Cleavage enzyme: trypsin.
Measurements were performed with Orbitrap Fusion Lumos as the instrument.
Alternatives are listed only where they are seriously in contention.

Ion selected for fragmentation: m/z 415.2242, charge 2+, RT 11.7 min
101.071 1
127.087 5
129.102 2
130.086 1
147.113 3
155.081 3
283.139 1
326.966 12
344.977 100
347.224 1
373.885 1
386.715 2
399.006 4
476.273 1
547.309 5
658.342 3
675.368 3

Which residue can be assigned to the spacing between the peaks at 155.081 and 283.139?
A gap of 128.058 fits glutamine (Q), residue mass 128.059.

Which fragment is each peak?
[(147.113, "y1+ +K"), (347.224, "y3+ +SI"), (476.273, "y4+ +E"), (547.309, "y5+ +A"), (675.368, "y6+ +Q"), (386.715, "y7++ +P"), (155.081, "b2+ +GP"), (283.139, "b3+ +Q"), (129.102, "y1-H2O+"), (130.086, "y1-NH3+"), (658.342, "y6-NH3+"), (127.087, "a2+"), (101.071, "immonium Q")]

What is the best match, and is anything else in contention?
GPQAESIK 99%